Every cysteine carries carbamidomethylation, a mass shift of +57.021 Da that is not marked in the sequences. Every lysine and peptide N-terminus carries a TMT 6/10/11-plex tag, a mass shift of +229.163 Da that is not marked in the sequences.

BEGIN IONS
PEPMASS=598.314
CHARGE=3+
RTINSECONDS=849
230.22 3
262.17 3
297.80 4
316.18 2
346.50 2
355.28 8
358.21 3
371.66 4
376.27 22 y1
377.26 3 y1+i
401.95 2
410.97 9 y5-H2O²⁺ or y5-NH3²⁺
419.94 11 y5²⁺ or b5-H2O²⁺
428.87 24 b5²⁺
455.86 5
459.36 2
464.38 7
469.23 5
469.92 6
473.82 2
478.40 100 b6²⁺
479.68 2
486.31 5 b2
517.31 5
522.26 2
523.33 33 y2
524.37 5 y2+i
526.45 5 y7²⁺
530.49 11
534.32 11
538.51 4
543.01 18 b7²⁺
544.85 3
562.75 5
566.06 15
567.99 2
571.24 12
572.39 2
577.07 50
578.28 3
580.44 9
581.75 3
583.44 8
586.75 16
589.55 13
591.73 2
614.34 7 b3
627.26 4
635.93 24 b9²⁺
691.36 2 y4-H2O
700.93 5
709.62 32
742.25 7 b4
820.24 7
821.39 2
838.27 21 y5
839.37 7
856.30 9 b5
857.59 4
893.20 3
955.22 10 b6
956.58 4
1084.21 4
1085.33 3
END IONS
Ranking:
1. QQQQNVEDAM[Oxidation]K (high)
Molecular formula: C68[13C]8H127N19[15N]2O26S
Theoretical neutral mass: 1791.9191 Da
Matched intensity: 51%
From protein: BUD13 homolog (BUD13, Q9BRD0)
Measured neutral mass: 1791.920 Da
Order taken from the database: Q1-Q2, D8-A9

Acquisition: Sample origin: Homo sapiens. Sample conditions: run type: fraction series; material: hiPSC-derived pancreatic endocrine cells and adult pancreatic islets (mixed in TMT pool); extract: basic pH reversed-phase peptide fraction. Protein cleavage by trypsin. MS2 spectra: CID, acquired on Orbitrap Fusion. MS2 resolution: low (0.5 m/z tolerance).